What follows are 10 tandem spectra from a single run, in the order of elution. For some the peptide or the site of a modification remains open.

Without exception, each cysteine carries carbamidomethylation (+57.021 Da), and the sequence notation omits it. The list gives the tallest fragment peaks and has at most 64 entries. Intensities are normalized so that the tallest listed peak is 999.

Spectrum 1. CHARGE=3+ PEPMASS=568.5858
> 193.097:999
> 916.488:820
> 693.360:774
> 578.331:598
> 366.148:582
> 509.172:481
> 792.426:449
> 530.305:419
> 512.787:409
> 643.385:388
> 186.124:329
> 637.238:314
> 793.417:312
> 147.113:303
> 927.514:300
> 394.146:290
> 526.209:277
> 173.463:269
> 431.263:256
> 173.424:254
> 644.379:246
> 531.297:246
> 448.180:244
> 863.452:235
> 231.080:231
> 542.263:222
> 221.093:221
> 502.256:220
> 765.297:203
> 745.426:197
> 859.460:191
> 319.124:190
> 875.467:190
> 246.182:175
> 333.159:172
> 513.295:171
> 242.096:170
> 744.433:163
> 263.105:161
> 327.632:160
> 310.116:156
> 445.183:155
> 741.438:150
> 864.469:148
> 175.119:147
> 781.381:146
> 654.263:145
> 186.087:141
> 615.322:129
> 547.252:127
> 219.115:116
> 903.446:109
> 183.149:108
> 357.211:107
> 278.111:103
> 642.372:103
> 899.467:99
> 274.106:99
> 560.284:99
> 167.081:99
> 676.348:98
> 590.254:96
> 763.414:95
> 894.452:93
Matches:
#1 (ac)-MGYDQQM(ox)VDFGQVK	90%
Calculated mass: 1702.7331 Da | Precursor mass error: +1.5 ppm | Neutral mass: 1702.736 Da
Fragment assignments: {"147.11": "y(1)", "231.08": "b(2)", "246.18": "y(2)", "333.16": "int FGQ", "357.21": "y(3)-NH3", "366.15": "a(3)", "394.15": "b(3)", "431.26": "y(4)", "509.17": "b(4)", "547.25": "parent-CH4SO^3", "578.33": "y(5)", "637.24": "b(5)", "693.36": "y(6)", "765.30": "b(6)", "792.43": "y(7)", "875.47": "y(8)-CH4SO"}

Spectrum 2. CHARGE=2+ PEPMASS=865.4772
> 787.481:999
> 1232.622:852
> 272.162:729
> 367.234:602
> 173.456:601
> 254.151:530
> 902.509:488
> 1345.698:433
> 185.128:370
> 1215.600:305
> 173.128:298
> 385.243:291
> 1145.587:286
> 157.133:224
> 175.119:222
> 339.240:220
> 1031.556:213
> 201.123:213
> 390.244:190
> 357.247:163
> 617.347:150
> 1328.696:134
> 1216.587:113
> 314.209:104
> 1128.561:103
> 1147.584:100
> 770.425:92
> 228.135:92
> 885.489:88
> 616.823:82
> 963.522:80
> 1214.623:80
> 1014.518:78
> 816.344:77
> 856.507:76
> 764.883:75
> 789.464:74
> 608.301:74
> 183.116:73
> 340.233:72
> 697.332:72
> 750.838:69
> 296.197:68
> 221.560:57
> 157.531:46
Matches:
#1 ALSIISNEN(deam)GINISKR	98%
Calculated mass: 1728.9370 Da | Precursor mass error: +1.6 ppm | Neutral mass: 1728.940 Da
Fragment assignments: {"157.13": "a(2)", "173.13": "int LS-CO", "175.12": "y(1)", "185.13": "b(2)", "201.12": "int LS", "228.14": "int IN", "254.15": "b(3)-H2O", "272.16": "b(3)", "296.20": "int LSI-H2O", "314.21": "int LSI", "357.25": "a(4)", "367.23": "b(4)-H2O", "385.24": "b(4)", "390.24": "y(3)", "608.30": "y(11)-NH3^2", "616.82": "y(11)^2", "787.48": "y(7)", "885.49": "y(8)-NH3", "902.51": "y(8)", "1014.52": "y(9)-NH3", "1031.56": "y(9)", "1128.56": "y(10)-NH3", "1145.59": "y(10)", "1214.62": "y(11)-H2O", "1215.60": "y(11)-NH3", "1232.62": "y(11)", "1328.70": "y(12)-NH3", "1345.70": "y(12)"}

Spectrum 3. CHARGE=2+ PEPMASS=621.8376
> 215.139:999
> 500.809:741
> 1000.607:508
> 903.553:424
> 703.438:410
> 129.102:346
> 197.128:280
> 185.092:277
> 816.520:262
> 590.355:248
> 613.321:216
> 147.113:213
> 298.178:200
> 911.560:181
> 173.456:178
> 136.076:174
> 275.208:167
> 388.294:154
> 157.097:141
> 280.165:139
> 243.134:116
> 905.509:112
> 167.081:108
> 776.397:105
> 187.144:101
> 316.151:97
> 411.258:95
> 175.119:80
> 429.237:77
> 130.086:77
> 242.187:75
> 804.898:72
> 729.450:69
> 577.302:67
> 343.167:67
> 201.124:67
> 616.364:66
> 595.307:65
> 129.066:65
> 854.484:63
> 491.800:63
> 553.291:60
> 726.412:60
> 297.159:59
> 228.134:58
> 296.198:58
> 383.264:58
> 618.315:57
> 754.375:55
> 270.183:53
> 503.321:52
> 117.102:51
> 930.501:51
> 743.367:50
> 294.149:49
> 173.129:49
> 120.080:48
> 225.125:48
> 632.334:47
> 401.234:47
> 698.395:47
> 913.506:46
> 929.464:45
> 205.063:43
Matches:
#1 ITVTLIYEM(diox)K	35%
#2 anything else	65%
Neutral mass: 1241.661 Da
Fragment assignments: {"129.10": "y(1)-H2O", "130.09": "y(1)-NH3", "136.08": "Imm-Y", "147.11": "y(1)", "187.14": "a(2)", "197.13": "b(2)-H2O", "215.14": "b(2)", "296.20": "b(3)-H2O", "613.32": "parent-NH3^2", "929.46": "y(7)"}

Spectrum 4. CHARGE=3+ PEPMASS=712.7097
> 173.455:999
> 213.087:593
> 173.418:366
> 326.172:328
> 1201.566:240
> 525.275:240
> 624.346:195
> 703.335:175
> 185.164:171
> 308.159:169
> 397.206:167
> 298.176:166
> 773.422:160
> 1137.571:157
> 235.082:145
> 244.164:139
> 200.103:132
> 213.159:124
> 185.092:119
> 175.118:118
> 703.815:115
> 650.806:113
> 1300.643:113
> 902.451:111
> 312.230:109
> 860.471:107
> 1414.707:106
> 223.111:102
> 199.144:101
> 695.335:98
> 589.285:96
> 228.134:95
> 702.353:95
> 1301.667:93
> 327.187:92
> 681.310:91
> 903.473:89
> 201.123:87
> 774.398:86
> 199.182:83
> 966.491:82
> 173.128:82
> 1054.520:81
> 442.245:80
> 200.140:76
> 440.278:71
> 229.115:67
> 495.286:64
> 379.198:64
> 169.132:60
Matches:
#1 (+26)-EGLAQVVLVGNQEAIM(ox)HSAK	90%
Calculated mass: 2135.1045 Da | Precursor mass error: +1.3 ppm | Neutral mass: 2135.107 Da
Fragment assignments: {"185.09": "a(2)", "200.14": "y(2)-H2O", "201.12": "y(2)-NH3", "213.09": "b(2)", "298.18": "a(3)", "308.16": "b(3)-H2O", "312.23": "int VVL", "326.17": "b(3)", "379.20": "b(4)-H2O", "397.21": "b(4)", "442.25": "y(4)", "525.28": "b(5)", "589.29": "y(5)", "624.35": "b(6)", "702.35": "y(6)", "902.45": "y(8)", "1137.57": "y(11)-CH4SO", "1201.57": "y(11)", "1300.64": "y(12)"}

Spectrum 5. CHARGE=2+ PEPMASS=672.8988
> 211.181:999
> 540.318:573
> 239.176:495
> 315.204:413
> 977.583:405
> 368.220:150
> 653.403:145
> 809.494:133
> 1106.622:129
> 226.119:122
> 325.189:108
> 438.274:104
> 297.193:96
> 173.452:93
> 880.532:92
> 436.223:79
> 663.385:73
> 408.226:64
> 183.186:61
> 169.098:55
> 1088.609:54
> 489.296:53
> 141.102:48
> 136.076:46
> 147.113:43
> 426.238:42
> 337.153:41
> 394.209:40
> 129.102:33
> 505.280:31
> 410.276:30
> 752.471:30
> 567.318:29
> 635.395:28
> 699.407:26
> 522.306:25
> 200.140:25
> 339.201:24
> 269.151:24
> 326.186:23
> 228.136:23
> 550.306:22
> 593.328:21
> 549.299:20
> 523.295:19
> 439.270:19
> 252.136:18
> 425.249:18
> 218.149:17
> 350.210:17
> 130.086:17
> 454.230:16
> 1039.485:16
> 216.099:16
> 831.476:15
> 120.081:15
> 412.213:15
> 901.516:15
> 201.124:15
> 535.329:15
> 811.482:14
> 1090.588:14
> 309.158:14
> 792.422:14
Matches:
#1 (+26)-VIEPAGVLPQPAK	85%
#2 anything else	15%
Calculated mass: 1343.7813 Da | Precursor mass error: +1.3 ppm | Neutral mass: 1343.783 Da
Fragment assignments: {"129.10": "y(1)-H2O", "130.09": "y(1)-NH3", "141.10": "int PA-CO", "147.11": "y(1)", "169.10": "int PA", "200.14": "y(2)-H2O", "201.12": "y(2)-NH3", "211.18": "a(2)", "218.15": "y(2)", "226.12": "int PQ", "228.14": "int AGV", "239.18": "b(2)", "297.19": "y(3)-H2O", "315.20": "y(3)", "325.19": "int PAGV", "350.21": "b(3)-H2O", "368.22": "b(3)", "394.21": "int PQPA", "426.24": "y(4)-NH3", "438.27": "int VLPQ", "489.30": "y(10)^2", "523.30": "y(5)-NH3", "535.33": "int PAGVLP", "540.32": "y(5)", "593.33": "b(6)", "653.40": "y(6)", "752.47": "y(7)", "809.49": "y(8)", "880.53": "y(9)", "977.58": "y(10)", "1088.61": "y(11)-H2O", "1106.62": "y(11)"}

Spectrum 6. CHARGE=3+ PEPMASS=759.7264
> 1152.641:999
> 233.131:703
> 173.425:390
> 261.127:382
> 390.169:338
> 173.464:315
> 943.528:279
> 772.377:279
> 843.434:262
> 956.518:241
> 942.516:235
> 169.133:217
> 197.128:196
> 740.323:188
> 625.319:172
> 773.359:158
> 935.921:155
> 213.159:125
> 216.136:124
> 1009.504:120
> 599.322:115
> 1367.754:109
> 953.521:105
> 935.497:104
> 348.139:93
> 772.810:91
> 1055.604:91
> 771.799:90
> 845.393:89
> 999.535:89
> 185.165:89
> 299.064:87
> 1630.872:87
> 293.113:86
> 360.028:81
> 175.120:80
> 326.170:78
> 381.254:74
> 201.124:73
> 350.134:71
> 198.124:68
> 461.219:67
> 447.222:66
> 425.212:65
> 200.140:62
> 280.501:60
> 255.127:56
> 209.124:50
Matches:
#1 M(ox)LETGVDFSKPVIAFSIYSR isolated at M+1	99%
Calculated mass: 2275.1559 Da | Neutral mass: 2276.157 Da (M+1 peak)
Fragment assignments: {"175.12": "y(1)", "185.17": "int VI-CO", "197.13": "b(2)-CH4SO", "198.12": "int SK-H2O", "201.12": "int SI", "213.16": "int VI", "216.14": "int SK", "233.13": "a(2)", "261.13": "b(2)", "326.17": "b(3)-CH4SO", "350.13": "int DFS", "390.17": "b(3)", "425.21": "y(3)", "625.32": "y(5)", "843.43": "y(7)", "935.50": "y(17)-NH3^2", "956.52": "y(8)", "999.54": "y(18)-H2O^2", "1055.60": "y(9)", "1152.64": "y(10)", "1367.75": "y(12)"}

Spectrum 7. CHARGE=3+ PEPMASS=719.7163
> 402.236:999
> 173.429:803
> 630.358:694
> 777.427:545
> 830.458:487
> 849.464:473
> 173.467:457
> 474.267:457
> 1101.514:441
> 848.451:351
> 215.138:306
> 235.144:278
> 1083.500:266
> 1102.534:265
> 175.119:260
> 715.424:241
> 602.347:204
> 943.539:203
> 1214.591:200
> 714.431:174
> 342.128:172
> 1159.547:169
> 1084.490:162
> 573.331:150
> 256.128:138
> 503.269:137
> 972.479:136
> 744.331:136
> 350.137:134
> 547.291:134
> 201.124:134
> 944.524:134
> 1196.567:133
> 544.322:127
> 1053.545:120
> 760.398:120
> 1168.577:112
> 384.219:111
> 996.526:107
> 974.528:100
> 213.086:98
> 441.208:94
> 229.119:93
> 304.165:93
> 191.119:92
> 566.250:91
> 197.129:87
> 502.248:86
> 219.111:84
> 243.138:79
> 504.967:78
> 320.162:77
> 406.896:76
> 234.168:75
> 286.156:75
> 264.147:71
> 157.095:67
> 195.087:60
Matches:
#1 ELN(deam)ERLESEIIDISLPGTK	80%
#2 anything else	20%
Neutral mass: 2156.127 Da
Fragment assignments: {"215.14": "a(2)", "243.14": "b(2)", "256.13": "int PGT", "384.22": "y(4)-H2O", "402.24": "y(4)", "602.35": "y(6)", "715.42": "y(7)", "830.46": "y(8)", "943.54": "y(9)", "972.48": "b(8)", "1083.50": "b(9)-H2O", "1084.49": "b(9)-NH3", "1101.51": "b(9)", "1196.57": "b(10)-H2O", "1214.59": "b(10)"}

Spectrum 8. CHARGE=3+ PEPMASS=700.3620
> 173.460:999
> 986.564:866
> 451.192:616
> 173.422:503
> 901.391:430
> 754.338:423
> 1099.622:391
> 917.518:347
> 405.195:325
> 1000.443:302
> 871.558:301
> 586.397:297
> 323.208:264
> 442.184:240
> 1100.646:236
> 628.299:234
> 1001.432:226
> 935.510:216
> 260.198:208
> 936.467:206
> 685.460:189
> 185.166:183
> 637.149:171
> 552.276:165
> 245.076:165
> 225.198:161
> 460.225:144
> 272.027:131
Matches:
#1 MTRFW(diox)M(ox)VLDDAVNLVLK	20%
#2 M(diox)TRFWM(ox)VLDDAVNLVLK	15%
#3 anything else	65%
Neutral mass: 2098.064 Da
Fragment assignments (best match): {"260.20": "y(2)", "442.18": "b(6)-H2O^2", "451.19": "b(6)^2", "586.40": "y(5)", "685.46": "y(6)", "754.34": "b(5)", "986.56": "y(9)", "1000.44": "b(7)", "1099.62": "y(10)"}

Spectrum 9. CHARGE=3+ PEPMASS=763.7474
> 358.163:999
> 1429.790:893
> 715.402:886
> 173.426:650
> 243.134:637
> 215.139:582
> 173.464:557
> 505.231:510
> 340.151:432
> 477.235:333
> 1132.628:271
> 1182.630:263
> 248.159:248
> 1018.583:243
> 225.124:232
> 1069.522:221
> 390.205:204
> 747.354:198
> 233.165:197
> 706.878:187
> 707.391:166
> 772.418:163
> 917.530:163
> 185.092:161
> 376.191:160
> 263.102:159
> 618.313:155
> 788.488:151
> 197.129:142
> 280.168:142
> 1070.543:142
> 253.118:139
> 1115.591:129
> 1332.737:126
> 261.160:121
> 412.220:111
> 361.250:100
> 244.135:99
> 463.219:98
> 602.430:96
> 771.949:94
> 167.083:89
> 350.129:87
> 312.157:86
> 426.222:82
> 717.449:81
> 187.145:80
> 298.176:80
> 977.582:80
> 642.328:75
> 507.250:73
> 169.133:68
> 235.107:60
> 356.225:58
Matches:
#1 (ac)-ISDFIEIPSINTEADKLITK	90%
Calculated mass: 2288.2151 Da | Precursor mass error: +2.3 ppm | Neutral mass: 2288.220 Da
Fragment assignments: {"167.08": "int PS-H2O", "185.09": "int PS", "215.14": "a(2)", "225.12": "b(2)-H2O", "233.17": "int FI-CO", "235.11": "int DF-CO", "243.13": "b(2)", "248.16": "y(2)", "261.16": "int FI", "263.10": "int DF", "280.17": "int IPS-H2O", "298.18": "int IPS", "340.15": "b(3)-H2O", "358.16": "b(3)", "361.25": "y(3)", "390.21": "int FIE", "412.22": "int PSIN", "463.22": "int SDFI", "477.24": "a(4)", "505.23": "b(4)", "602.43": "y(5)", "618.31": "b(5)", "706.88": "y(13)-NH3^2", "715.40": "y(13)^2", "717.45": "y(6)", "747.35": "b(6)", "771.95": "y(14)^2", "788.49": "y(7)", "917.53": "y(8)", "1018.58": "y(9)", "1115.59": "y(10)-NH3", "1132.63": "y(10)", "1332.74": "y(12)", "1429.79": "y(13)"}

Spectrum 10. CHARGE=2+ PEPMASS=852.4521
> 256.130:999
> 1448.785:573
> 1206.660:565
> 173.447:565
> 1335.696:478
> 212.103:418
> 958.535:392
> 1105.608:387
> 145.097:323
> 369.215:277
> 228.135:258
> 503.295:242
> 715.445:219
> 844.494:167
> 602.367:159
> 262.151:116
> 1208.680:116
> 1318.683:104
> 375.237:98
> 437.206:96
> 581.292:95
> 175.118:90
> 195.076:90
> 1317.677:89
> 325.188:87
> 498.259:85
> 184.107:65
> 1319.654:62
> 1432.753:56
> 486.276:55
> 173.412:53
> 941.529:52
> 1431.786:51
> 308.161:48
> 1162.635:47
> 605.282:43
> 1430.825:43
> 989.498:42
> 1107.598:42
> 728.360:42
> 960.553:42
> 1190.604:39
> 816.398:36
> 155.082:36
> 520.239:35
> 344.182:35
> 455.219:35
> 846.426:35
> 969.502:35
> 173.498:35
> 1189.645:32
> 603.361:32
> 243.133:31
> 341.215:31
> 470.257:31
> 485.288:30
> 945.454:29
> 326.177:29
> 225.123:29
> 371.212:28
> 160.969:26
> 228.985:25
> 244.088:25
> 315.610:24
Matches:
#1 (+26)-TQLETFNELVQLSR	80%
#2 anything else	20%
Neutral mass: 1702.890 Da
Fragment assignments: {"175.12": "y(1)", "225.12": "int LE-H2O", "228.14": "a(2)", "243.13": "int LE", "256.13": "b(2)", "262.15": "y(2)", "341.22": "a(3)", "344.18": "int LET", "369.22": "b(3)", "375.24": "y(3)", "485.29": "y(4)-H2O", "486.28": "y(4)-NH3", "498.26": "b(4)", "503.30": "y(4)", "581.29": "b(5)-H2O", "602.37": "y(5)", "715.45": "y(6)", "728.36": "b(6)-H2O", "844.49": "y(7)", "958.54": "y(8)", "1105.61": "y(9)", "1206.66": "y(10)", "1317.68": "y(11)-H2O", "1318.68": "y(11)-NH3", "1335.70": "y(11)", "1448.79": "y(12)"}

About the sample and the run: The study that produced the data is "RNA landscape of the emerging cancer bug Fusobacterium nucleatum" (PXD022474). The sample was sourced from Fusobacterium nucleatum subsp. nucleatum ATCC 23726. The study maps the RNA landscape of Fusobacterium nucleatum and tests the regulatory sRNA FoxI by proteomics. Total protein or outer membrane fractions were analysed from bacteria carrying an empty vector, a FoxI overexpression plasmid, or a plasmid expressing the mutant FoxI-3C, with a gel region of interest analysed. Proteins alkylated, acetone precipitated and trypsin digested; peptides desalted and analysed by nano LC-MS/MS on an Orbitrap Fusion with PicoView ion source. Recorded for this sample: strain: ATCC 23726. The proteins were cleaved with trypsin. Spectra were acquired by HCD fragmentation; the instrument was Orbitrap Fusion.